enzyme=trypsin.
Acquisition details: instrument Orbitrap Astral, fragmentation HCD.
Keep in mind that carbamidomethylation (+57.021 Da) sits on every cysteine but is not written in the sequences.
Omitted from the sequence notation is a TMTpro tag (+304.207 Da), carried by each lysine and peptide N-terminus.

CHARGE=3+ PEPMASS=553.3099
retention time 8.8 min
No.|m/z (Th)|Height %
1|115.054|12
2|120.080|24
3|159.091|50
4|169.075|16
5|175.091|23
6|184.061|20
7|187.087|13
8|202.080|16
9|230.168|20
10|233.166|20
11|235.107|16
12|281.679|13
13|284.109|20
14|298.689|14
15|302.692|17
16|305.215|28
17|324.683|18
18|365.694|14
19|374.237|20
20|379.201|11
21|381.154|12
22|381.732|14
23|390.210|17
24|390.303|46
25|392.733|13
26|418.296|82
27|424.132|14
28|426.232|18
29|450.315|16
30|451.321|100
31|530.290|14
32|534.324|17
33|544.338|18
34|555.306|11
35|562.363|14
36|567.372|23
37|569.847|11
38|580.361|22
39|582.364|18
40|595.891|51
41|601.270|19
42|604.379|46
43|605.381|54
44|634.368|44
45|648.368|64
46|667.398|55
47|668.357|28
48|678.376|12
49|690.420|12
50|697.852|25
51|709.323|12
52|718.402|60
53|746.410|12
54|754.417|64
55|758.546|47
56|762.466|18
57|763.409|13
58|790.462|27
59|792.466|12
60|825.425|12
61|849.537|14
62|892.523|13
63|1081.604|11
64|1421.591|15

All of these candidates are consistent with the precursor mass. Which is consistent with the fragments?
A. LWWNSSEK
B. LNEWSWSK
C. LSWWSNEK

The answer is LWWNSSEK, option A.

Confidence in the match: almost certain, 99%
Explained peaks:
159.091 Imm-W
281.679 y2-18^2+
305.215 tag ion
390.303 a1
418.296 b1
426.232 y5-17^2+
451.321 y1
562.363 y2-18
580.361 y2
604.379 b2
667.398 y3
754.417 y4
762.466 a3
790.462 b3